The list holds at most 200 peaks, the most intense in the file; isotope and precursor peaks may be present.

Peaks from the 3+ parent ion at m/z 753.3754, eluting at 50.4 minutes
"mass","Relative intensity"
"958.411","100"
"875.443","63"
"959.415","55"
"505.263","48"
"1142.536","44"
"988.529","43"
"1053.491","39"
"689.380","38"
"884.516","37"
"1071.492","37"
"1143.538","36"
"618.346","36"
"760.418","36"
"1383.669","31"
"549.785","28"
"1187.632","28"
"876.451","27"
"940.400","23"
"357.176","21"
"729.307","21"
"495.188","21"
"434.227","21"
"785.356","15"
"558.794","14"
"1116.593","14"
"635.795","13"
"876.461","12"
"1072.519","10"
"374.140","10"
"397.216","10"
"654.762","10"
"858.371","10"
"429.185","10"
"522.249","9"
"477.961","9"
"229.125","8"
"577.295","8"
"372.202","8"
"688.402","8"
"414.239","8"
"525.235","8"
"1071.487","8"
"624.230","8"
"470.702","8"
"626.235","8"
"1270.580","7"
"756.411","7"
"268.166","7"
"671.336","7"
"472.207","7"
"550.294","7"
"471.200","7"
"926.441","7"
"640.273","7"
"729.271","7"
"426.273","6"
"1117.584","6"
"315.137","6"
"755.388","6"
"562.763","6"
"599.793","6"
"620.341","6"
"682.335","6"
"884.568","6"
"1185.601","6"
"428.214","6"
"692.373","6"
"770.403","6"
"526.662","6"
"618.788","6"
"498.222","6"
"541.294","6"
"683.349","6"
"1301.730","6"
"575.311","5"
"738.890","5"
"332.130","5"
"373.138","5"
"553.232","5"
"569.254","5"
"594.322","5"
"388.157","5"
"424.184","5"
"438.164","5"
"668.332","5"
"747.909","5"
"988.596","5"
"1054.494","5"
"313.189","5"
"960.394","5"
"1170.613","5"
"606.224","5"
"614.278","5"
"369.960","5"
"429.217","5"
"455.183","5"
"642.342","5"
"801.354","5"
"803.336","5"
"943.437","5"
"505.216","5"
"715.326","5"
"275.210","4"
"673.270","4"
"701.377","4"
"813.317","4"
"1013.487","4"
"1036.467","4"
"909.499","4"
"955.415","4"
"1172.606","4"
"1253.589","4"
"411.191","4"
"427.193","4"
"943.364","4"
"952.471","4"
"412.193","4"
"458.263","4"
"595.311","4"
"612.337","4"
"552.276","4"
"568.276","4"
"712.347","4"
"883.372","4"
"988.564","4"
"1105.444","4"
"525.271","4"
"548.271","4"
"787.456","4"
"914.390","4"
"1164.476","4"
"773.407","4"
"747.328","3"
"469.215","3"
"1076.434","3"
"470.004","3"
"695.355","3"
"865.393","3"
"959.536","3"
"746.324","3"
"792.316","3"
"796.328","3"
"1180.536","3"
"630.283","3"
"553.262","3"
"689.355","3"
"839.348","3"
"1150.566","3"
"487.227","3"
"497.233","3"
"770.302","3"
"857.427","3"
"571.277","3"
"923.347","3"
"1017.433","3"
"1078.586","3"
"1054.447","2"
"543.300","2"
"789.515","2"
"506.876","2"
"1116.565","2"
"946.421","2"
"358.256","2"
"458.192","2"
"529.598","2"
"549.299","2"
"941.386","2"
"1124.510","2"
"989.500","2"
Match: LGGEEGGEQTLAQLDAAIAEASK - 0.99
Modified residues: none; Elemental formula: C94H156N26O38; Mass error: -1.3 ppm; Matched intensity: 57%; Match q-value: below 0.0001; From protein: Thiol:disulfide interchange protein dsbA (CCNA_00379, A0A0H3C562); Protein positions: 182-204; Neutral mass: 2257.104 Da; Residues the ladder does not order: L1-E4, E5-E8, E20-K23
Interpreted peaks:
mz,ion
313.189,int. LAQ
357.176,b4
372.202,y8-NH3²⁺
373.138,int. GGEE
426.273,int. LAQL
428.214,int. AQLD
434.227,y4
505.263,y5
525.235,b6-H2O
549.785,y11-H2O²⁺
550.294,y11-NH3²⁺
558.794,y11²⁺
594.322,y12²⁺
618.346,y6
642.342,y13-NH3²⁺
689.380,y7
692.373,y14-H2O²⁺
701.377,y14²⁺
729.307,b8
756.411,y15-H2O²⁺
760.418,y8
839.348,b9-H2O
857.427,y9-H2O
875.443,y9
876.451,y9 13C
940.400,b10-H2O
941.386,b10-NH3
958.411,b10
959.415,b10 13C
988.529,y10
1053.491,b11-H2O
1054.447,b11-NH3
1054.494,b11-H2O 13C
1071.492,b11
1116.593,y11
1124.510,b12-H2O
1142.536,b12
1143.538,b12 13C
1170.613,y12-NH3
1187.632,y12
1270.580,b13
1383.669,b14

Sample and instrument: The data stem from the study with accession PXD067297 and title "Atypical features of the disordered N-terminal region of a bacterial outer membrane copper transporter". Sample organism: Caulobacter vibrioides NA1000. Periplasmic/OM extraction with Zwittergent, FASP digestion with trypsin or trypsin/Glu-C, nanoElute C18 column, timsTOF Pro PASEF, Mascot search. Recorded for this sample: strain: NA1000; medium: PYE. Proteins were digested with trypsin. Instrument: timsTOF Pro.